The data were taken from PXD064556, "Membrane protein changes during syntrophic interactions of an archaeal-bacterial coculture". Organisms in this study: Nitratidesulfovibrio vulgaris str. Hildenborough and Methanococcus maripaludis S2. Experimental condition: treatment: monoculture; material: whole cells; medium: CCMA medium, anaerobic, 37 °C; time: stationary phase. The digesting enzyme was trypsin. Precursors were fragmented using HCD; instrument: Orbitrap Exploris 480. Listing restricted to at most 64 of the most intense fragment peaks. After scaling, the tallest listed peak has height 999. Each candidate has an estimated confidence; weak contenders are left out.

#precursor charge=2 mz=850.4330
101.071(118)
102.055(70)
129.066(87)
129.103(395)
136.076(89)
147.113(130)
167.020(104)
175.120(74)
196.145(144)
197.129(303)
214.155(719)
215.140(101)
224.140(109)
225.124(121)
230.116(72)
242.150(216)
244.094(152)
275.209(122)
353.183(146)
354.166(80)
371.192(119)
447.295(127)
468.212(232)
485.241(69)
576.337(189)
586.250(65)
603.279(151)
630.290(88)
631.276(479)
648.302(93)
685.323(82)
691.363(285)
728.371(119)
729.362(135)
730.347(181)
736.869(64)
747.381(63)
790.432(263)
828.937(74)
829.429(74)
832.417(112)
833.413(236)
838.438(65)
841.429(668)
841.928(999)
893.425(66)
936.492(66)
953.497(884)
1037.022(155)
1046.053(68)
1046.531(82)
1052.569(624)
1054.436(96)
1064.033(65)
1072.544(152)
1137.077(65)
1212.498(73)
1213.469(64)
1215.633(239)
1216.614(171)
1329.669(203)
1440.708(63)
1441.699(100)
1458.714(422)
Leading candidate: QIENYVYVDETAKK, probability 99%
Modifications: none | Formula: C76H118N18O26 | Precursor error: +2.9 ppm | Intensity explained: 75% | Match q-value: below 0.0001 | Organism: Methanococcus maripaludis | Precursor neutral mass: 1698.851 Da
Peak identities:
101.071	a1+
102.055	Imm-E
129.103	y1-H2O+
136.076	Imm-Y
147.113	y1+
214.155	a2+
224.140	b2-H2O+
225.124	b2-NH3+
242.150	b2+
244.094	internal EN
275.209	y2+
353.183	b3-H2O+
354.166	b3-NH3+
371.192	b3+
447.295	y4+
468.212	b4-NH3+
485.241	b4+
576.337	y5+
630.290	b5-H2O+
631.276	b5-NH3+
648.302	b5+
691.363	y6+
729.362	b6-H2O+
730.347	b6-NH3+
747.381	b6+
790.432	y7+
841.429	p-H2O++
841.928	p-NH3++
953.497	y8+
1052.569	y9+
1215.633	y10+
1329.669	y11+
1440.708	y12-H2O+
1441.699	y12-NH3+
1458.714	y12+